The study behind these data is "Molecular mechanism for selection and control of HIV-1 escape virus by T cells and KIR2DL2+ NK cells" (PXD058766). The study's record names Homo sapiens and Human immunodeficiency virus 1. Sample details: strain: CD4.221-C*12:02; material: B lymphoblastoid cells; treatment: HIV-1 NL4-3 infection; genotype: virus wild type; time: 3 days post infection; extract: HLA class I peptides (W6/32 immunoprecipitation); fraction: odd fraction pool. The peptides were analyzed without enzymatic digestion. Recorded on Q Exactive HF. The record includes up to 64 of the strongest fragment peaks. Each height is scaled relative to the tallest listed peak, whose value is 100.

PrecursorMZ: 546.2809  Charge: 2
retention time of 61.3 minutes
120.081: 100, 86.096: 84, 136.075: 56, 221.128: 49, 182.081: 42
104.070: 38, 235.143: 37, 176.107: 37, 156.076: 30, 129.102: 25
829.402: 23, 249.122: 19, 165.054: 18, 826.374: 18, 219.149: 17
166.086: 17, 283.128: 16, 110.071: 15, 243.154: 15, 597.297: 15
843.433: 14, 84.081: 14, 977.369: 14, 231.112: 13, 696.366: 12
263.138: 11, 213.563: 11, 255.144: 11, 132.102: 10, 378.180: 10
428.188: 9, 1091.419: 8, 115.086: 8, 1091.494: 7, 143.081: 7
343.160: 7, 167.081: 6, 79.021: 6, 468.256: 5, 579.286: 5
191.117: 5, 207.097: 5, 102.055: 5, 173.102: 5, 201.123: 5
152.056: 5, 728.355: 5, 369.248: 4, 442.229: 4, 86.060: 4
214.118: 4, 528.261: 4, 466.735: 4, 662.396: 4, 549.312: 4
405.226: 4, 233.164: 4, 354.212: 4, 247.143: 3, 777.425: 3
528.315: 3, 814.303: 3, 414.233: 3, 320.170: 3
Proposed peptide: FTFVENVVH (prob. 99%)
Theoretical neutral mass: 1090.5447 Da; Bond coverage: 7 of 8; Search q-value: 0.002; From protein: Sterol-4-alpha-carboxylate 3-dehydrogenase, decarboxylating (NSDHL, Q15738); Location: 237-245; Order taken from the database: F1-T2
Assignments: 156.076 (y1 +H) | 255.144 (y2 +V) | 354.212 (y3 +V) | 468.256 (y4 +N) | 597.297 (y5 +E) | 696.366 (y6 +V) | 843.433 (y7 +F) | 249.122 (b2 +FT) | 579.286 (y5-H2O) | 231.112 (b2-H2O) | 378.180 (b3-H2O) | 221.128 (a2) | 343.160 (internal VEN) | 442.229 (internal VENV) | 102.055 (imm E) | 110.071 (imm H) | 120.081 (imm F)